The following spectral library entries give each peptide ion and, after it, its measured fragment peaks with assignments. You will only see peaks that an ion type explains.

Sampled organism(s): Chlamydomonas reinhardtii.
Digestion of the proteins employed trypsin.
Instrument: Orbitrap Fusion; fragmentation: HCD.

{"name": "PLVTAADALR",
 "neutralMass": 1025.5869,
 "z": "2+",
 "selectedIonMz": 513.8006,
 "ions": [[173.128, 82, "internal VT-CO"], [175.119, 140, "y1"], [183.149, 674, "a2"], [201.123, 90, "internal VT"], [211.144, 578, "b2"], [310.212, 224, "b3"], [359.240, 250, "y3"], [545.304, 219, "y5"], [616.341, 170, "y6"], [717.388, 779, "y7"], [816.457, 1000, "y8"], [929.541, 176, "y9"]]}
Confidence: firm

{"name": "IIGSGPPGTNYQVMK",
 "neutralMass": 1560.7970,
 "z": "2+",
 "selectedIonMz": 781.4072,
 "ions": [[129.102, 116, "y1-H2O"], [136.076, 79, "immonium Y"], [147.113, 167, "y1"], [199.180, 894, "a2"], [227.175, 336, "b2"], [278.153, 146, "y2"], [284.196, 156, "b3"], [315.167, 97, "internal IGSG"], [353.217, 91, "b4-H2O"], [377.222, 93, "y3"], [505.280, 84, "y4"], [567.784, 1000, "y10²⁺"], [659.315, 112, "y13-H2O²⁺"], [668.321, 129, "y13²⁺"], [668.823, 157, "y13²⁺+i"], [724.863, 147, "y14²⁺"], [883.433, 120, "y7"], [940.459, 102, "y8"], [1037.507, 558, "y9"], [1134.561, 448, "y10"], [1191.583, 297, "y11"], [1278.612, 105, "y12"], [1335.633, 249, "y13"], [1336.636, 271, "y13+i"]]}
Confidence: firm

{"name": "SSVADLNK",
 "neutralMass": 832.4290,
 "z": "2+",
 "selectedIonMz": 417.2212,
 "ions": [[129.102, 228, "y1-H2O"], [130.086, 73, "y1-NH3"], [143.118, 34, "internal VA-CO"], [147.076, 375, "a2"], [147.113, 174, "y1"], [157.061, 48, "b2-H2O"], [159.113, 206, "internal SV-CO"], [169.097, 26, "internal SV-H2O"], [171.113, 28, "internal VA"], [175.071, 271, "b2"], [187.071, 35, "internal AD"], [187.108, 32, "internal SV"], [201.123, 52, "internal DL-CO"], [228.134, 106, "internal LN"], [229.118, 65, "internal DL"], [243.144, 46, "y2-H2O"], [244.129, 139, "y2-NH3"], [256.129, 291, "b3-H2O"], [261.155, 367, "y2"], [274.139, 39, "b3"], [286.139, 113, "internal VAD"], [300.154, 35, "internal ADL"], [330.189, 74, "y6²⁺"], [357.212, 58, "y3-NH3"], [374.239, 266, "y3"], [399.223, 44, "internal VADL"], [408.216, 49, "prec-H2O²⁺"], [414.197, 29, "internal ADLN"], [489.266, 251, "y4"], [542.292, 21, "y5-H2O"], [543.276, 35, "y5-NH3"], [560.303, 1000, "y5"], [659.372, 432, "y6"], [728.395, 22, "y7-H2O"], [746.404, 89, "y7"]]}
Confidence: firm